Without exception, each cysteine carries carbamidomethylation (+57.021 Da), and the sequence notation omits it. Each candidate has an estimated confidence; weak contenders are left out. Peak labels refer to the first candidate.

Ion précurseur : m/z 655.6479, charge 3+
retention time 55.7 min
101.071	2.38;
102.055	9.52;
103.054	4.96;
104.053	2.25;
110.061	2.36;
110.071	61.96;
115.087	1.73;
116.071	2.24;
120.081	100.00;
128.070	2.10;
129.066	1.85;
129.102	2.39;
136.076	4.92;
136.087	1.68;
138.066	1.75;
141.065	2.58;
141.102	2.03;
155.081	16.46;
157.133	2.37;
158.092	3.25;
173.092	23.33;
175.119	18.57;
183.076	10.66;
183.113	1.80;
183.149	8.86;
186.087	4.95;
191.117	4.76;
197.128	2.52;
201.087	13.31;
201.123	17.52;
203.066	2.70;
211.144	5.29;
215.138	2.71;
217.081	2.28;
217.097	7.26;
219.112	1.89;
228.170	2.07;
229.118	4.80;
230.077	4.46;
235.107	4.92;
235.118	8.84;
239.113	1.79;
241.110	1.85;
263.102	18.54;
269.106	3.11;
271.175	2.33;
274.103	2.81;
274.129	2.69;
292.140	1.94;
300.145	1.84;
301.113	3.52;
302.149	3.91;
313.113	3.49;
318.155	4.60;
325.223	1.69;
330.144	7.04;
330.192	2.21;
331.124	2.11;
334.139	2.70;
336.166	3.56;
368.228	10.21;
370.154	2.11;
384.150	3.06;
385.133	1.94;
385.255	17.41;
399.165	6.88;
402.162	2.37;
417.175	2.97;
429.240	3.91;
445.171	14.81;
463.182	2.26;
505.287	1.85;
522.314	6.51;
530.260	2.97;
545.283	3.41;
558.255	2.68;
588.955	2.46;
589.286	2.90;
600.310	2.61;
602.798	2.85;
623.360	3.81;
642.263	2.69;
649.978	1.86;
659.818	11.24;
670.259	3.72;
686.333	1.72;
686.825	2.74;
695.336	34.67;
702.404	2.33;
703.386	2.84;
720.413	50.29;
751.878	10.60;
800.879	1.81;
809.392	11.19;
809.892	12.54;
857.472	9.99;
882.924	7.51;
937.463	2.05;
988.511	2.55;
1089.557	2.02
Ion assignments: 175.119 (y1 +R), 385.255 (y3 +PI), 522.314 (y4 +H), 623.360 (y5 +T), 720.413 (y6 +P), 857.472 (y7 +H), 429.240 (y7²⁺), 988.511 (y8 +M), 1089.557 (y9 +T), 545.283 (y9²⁺), 602.798 (y10²⁺ +D), 659.818 (y11²⁺ +N), 695.336 (y12²⁺ +A), 751.878 (y13²⁺ +I), 809.392 (y14²⁺ +D), 882.924 (y15²⁺ +F), 588.955 (y15³⁺), 201.087 (b2 +EA), 463.182 (b4 +FD), 158.092 (y1-NH3), 271.175 (y2-NH3), 368.228 (y3-NH3), 505.287 (y4-NH3), 702.404 (y6-H2O), 703.386 (y6-NH3), 686.333 (y12-H2O²⁺), 686.825 (y12-NH3²⁺), 800.879 (y14-NH3²⁺), 183.076 (b2-H2O), 330.144 (b3-H2O), 445.171 (b4-H2O), 558.255 (b5-H2O), 102.055 (a1), 173.092 (a2), 183.149 (internal PI-CO), 186.087 (internal AN), 191.117 (internal AF-CO), 201.123 (internal DI-CO), 211.144 (internal PI), 217.081 (internal DT), 219.112 (internal AF), 229.118 (internal DI), 230.077 (internal ND), 235.107 (internal FD-CO), 235.118 (internal HP), 239.113 (internal TH), 241.110 (internal MH-CO), 263.102 (internal FD), 269.106 (internal MH), 301.113 (internal AND), 313.113 (internal NDT-H2O), 318.155 (internal HPT-H2O), 331.124 (internal NDT), 334.139 (internal AFD), 336.166 (internal HPT), 370.154 (internal TMH), 402.162 (internal ANDT), 104.053 (Imm-M), 110.071 (Imm-H), 120.081 (Imm-F), 589.286 (y15³⁺ M+1), 809.892 (y14²⁺ M+1)
Best match: EAFDIANDTMHPTHPIR
Match confidence: 0.99
Modified residues: none | Chemical formula: C85H129N25O27S | Calculated monoisotopic mass: 1963.9210 Da | Error: +0.4 ppm | Bond coverage: 14 of 16 | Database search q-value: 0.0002 | Precursor neutral mass: 1963.922 Da | Order not fixed by the main ion series: E1-A2, P15-I16

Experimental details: The sample originates from Brugia malayi. Experimental condition: material: microfilariae; time: microfilariae; treatment: PNGase F deglycosylation in 18O water; extract: total tryptic peptides (no enrichment). The digestion used trypsin. Fragmentation by HCD; spectra measured on Q Exactive.